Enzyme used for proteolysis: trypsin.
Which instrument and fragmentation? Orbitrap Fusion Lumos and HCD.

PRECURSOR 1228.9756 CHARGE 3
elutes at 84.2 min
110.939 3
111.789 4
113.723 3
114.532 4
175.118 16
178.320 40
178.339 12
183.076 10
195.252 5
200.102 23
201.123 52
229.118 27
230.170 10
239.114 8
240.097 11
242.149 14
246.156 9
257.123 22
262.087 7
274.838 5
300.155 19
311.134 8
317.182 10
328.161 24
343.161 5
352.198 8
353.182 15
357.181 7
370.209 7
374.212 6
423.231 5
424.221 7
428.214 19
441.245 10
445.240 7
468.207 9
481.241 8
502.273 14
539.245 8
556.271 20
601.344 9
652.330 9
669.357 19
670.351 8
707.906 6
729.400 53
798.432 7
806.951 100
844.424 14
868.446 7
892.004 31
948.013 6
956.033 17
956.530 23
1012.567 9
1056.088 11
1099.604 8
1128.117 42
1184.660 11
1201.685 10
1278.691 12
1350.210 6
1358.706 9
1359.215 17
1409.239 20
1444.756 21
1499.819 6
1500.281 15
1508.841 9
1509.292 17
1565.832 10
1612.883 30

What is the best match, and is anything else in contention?
DIAQQLQATC[Carbamidomethyl]TSLGSSIQGLPTNVK[TMT6plex]DQVQQAR (prob. 99%)

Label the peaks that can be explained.
175.118,y1
246.156,y2
374.212,y3
502.273,y4
601.344,y5
729.400,y6
844.424,y7
1201.685,y8
707.906,y10++
1612.883,y12
806.951,y12++
892.004,y14++
956.033,y15++
1012.567,y16++
1056.088,y17++
1099.604,y18++
1128.117,y19++
1184.660,y20++
1278.691,y22++
1358.706,y23++
1409.239,y24++
1444.756,y25++
229.118,b2
300.155,b3
428.214,b4
556.271,b5
669.357,b6
868.446,b8
798.432,y12-NH3++
1350.210,y23-NH3++
1500.281,y26-NH3++
539.245,b5-NH3
652.330,b6-NH3
201.123,a2
200.102,int(AQ)
242.149,int(QL)
257.123,int(QQ)
262.087,int(TC[Carbamidomethyl])
328.161,int(AQQ)
343.161,int(DQV)
370.209,int(QQL)
441.245,int(IAQQ)
230.170,whole tag
956.530,y15++ iso1
1359.215,y23++ iso1